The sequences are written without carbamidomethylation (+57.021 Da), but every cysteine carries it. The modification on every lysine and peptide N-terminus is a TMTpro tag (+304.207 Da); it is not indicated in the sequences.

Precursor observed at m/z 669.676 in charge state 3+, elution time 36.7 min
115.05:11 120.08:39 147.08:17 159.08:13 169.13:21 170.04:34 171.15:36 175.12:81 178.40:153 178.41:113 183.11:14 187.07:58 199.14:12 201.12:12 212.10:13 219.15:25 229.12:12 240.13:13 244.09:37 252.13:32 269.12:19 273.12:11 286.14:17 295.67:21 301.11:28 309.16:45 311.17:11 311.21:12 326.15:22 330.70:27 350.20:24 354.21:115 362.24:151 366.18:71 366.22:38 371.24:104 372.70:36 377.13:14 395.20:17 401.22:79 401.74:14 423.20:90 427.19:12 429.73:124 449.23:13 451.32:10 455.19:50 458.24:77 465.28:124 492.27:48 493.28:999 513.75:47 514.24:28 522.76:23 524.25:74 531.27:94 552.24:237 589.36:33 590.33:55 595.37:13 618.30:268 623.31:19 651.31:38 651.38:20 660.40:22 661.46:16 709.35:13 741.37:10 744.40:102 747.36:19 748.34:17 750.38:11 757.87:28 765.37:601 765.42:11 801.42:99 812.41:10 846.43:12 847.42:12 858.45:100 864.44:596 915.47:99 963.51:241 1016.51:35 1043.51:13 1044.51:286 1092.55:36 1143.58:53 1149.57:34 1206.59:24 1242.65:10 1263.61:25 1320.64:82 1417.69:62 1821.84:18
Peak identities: 175.12: y1 +R, 371.24: y3 +PV, 531.27: y4 +C, 618.30: y5 +S, 765.37: y6 +F, 864.44: y7 +V, 963.51: y8 +V, 1092.55: y9 +E, 1149.57: y10 +G, 1206.59: y11 +G, 1263.61: y12 +G, 1320.64: y13 +G, 1417.69: y14 +P, 709.35: y14(2+), 757.87: y15(2+) +P, 362.24: b1 +G, 493.28: b2 +M, 590.33: b3 +P, 744.40: b5 +PG, 801.42: b6 +G, 858.45: b7 +G, 915.47: b8 +G, 1044.51: b9 +E, 1143.58: b10 +V, 1242.65: b11 +V, 354.21: y3-NH3, 514.24: y4-NH3, 747.36: y6-H2O, 748.34: y6-NH3, 846.43: y7-H2O, 847.42: y7-NH3, 465.28: a2, 1016.51: a9, 115.05: GG internal, 159.08: GE-CO internal, 171.15: VV-CO internal, 187.07: GE internal, 199.14: VV internal, 201.12: EV-CO internal, 212.10: PGG internal, 229.12: EV internal, 244.09: GGE internal, 252.13: PPG internal, 269.12: PGGG internal, 286.14: GEV internal, 301.11: GGGE internal, 309.16: PPGG internal, 326.15: PGGGG internal, 366.18: PPGGG internal, 423.20: PPGGGG internal, 455.19: PGGGGE internal, 120.08: imm F
Best match: GMPPGGGGEVVFSCPVR (0.99)
Modifications: only the fixed ones | Molecular formula: C81[13C]7H140N22[15N]2O25S2 | Calculated mass: 2006.0038 Da | Share of listed intensity explained: 77% | Bonds covered: 15 of 16 | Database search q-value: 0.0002 | From protein: RNA 3'-terminal phosphate cyclase-like protein (RCL1, Q9Y2P8) | Taxon: Homo sapiens | Precursor neutral mass: 2006.006 Da | Order taken from the database: P15-V16

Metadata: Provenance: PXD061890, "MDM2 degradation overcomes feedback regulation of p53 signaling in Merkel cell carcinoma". This one is from Homo sapiens. enzyme=trypsin. Peptides were fragmented with HCD and the spectra were recorded on Orbitrap Fusion Lumos.